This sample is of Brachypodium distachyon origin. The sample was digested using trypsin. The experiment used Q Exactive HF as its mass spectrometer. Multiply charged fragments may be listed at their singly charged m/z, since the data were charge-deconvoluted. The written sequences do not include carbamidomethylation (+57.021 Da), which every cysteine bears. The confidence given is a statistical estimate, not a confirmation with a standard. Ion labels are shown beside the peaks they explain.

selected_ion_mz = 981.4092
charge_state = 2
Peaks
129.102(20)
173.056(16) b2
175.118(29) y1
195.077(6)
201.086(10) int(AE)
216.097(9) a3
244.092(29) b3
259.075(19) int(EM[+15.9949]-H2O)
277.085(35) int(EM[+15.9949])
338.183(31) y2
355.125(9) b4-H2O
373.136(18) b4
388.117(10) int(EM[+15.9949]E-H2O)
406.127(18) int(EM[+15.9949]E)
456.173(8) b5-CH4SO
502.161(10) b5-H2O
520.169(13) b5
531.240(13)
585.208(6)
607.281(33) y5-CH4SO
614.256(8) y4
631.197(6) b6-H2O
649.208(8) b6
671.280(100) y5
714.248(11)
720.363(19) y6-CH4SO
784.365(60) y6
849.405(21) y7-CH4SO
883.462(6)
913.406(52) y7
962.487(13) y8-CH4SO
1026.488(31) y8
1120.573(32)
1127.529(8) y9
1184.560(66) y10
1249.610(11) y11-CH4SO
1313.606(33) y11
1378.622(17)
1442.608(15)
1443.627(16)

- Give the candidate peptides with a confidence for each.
  DGAEM[+15.9949]EEGTLEIGM[+15.9949]EYR, very strong

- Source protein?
  Vacuolar proton pump subunit B (LOC100845199, I1HYT9), residues 6 to 22.

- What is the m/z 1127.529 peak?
  m/z: 1127.529 | Ion: y9 | Description: the last 9 residues (TLEIGMEYR), charge 1+

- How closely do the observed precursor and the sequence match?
  Since the calculated m/z is 981.4088, the error works out to +0.4 ppm.

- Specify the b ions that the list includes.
  b2, b3, b4, b5 and b6.